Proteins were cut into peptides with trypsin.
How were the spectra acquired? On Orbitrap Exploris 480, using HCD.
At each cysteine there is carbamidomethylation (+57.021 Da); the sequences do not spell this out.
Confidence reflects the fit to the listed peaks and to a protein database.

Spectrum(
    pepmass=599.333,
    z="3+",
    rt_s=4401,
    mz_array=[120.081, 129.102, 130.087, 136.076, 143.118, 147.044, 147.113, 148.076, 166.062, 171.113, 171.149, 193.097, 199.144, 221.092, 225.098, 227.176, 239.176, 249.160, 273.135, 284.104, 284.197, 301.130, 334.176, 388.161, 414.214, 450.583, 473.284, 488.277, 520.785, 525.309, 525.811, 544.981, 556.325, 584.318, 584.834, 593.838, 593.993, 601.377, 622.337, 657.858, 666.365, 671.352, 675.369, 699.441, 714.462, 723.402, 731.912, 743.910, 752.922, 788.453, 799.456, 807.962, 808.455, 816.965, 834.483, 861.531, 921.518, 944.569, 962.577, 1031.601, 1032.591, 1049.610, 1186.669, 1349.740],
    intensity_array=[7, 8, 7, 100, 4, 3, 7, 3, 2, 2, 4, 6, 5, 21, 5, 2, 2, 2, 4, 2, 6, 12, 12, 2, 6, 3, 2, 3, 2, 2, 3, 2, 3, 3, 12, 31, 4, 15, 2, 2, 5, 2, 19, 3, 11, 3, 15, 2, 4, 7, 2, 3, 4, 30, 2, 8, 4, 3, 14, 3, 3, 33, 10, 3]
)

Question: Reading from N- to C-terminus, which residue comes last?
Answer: That is lysine (K).

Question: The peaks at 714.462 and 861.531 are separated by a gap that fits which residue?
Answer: The spacing comes out at 147.069. That corresponds to phenylalanine (F), residue mass 147.068.

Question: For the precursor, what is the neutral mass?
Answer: Applying (m/z − 1.00728) × 3 yields 1794.977 Da.

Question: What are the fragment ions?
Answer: Imm-Y = 136.076; y10 = 1049.610; y11^2 = 593.838; y15^2 = 816.965; b2 = 221.092; y12^2 = 675.369; y13^2 = 731.912; y6 = 601.377; y9 = 962.577; b3 = 334.176; YH internal = 301.130; y11-H2O^2 = 584.834; y7 = 714.462; y11 = 1186.669; y8 = 861.531; y1-H2O = 129.102; y14^2 = 788.453; Imm-F = 120.081; y1 = 147.113; y1-NH3 = 130.087; a2 = 193.097; GLL internal = 284.197; LYH internal = 414.214; y12-H2O^2 = 666.365; HS internal = 225.098; YH-CO internal = 273.135; y15-NH3^2 = 808.455; GL-CO internal = 143.118; y13-NH3^2 = 723.402; y12 = 1349.740; y10-NH3 = 1032.591; y10-H2O = 1031.601; y15-H2O^2 = 807.962; y13^3 = 488.277; y9-H2O = 944.569; GL internal = 171.113; y10^2 = 525.309; y9-NH3^2 = 473.284; YHS internal = 388.161; LL internal = 227.176; y15^3 = 544.981

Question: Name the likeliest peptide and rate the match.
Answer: YGLLYHSTFIGRAGLK
How sure: confident
Close rivals: none found